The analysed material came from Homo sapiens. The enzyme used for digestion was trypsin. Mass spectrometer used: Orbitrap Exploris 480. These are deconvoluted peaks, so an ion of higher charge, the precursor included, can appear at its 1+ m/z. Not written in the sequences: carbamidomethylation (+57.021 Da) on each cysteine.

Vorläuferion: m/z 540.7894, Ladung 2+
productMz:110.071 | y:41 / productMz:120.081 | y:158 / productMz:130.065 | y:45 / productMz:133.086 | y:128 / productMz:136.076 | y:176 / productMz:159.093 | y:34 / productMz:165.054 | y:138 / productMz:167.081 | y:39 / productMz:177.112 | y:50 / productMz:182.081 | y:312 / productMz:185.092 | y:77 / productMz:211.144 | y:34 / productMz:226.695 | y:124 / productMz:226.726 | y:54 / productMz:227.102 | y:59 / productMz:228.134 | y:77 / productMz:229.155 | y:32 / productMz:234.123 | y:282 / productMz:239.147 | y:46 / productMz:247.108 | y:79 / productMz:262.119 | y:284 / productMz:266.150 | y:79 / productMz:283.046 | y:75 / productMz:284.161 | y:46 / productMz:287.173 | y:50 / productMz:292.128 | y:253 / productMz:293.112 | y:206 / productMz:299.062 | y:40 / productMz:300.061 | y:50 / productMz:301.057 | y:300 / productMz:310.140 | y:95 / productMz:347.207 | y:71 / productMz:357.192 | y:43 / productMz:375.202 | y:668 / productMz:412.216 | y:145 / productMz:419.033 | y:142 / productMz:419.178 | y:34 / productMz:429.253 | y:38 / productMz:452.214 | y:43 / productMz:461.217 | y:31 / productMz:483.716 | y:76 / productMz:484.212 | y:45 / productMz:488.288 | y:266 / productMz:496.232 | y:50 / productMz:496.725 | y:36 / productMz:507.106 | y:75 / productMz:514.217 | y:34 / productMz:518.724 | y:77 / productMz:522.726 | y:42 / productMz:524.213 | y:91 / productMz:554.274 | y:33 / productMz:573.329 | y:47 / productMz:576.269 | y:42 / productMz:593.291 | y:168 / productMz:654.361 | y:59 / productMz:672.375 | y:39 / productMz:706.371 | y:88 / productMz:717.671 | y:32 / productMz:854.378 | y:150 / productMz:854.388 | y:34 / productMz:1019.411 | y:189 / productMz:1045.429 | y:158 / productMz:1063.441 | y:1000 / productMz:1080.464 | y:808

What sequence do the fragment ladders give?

The precursor ion at m/z 540.7894 carries charge 2+, so its neutral mass is 1079.564 Da.

y ladder as read from the C-terminus, with water plus a proton (19.018) as the base:
y1 182.081: +163.063 = Y
y2 310.140: +128.059 = Q
y ion 496.232: +186.092 = a gap that could be W, or S + V
y ion 593.291: +97.059 = P
y ion 706.371: +113.080 = L/I
Intact peptide (MH+) less the final y ion: 374.20 = residues left unassigned

Reading the b ions from the N-terminus, with a proton (1.007) as the start:
b2 262.119: +261.112 = a gap that could be F + N
b3 375.202: +113.083 = L/I
b4 488.288: +113.086 = L/I
b6 672.375: +184.087 = a gap that could be P + S
Remaining mass between the last b ion and MH+ - H2O: 390.19 = residues left unassigned

Between the cleavages of b 672.375 and y 496.232, by the precursor mass: 87.03 = S
Between the cleavages of b 672.375 and y 310.140, by the precursor mass: 99.06 = V

Partial sequence: (261.112 Da)LLPSVQY. Any L could be I.

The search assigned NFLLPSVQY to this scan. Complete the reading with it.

The gap of 261.112 is NF, calculated 261.111.
The whole peptide comes to 1079.565 Da, against 1079.564 measured.

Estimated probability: 99%
Matched peaks: {"182.081": "y1 +Y", "310.140": "y2 +Q", "496.232": "y4 +SV", "593.291": "y5 +P", "706.371": "y6 +L", "262.119": "b2 +NF", "375.202": "b3 +L", "488.288": "b4 +L", "672.375": "b6 +PS", "292.128": "y2-H2O", "293.112": "y2-NH3", "576.269": "y5-NH3", "357.192": "b3-H2O", "654.361": "b6-H2O", "234.123": "a2", "347.207": "a3", "266.150": "internal-PSV-H2O", "284.161": "internal-PSV", "412.216": "internal-PSVQ", "120.081": "immonium F", "136.076": "immonium Y"}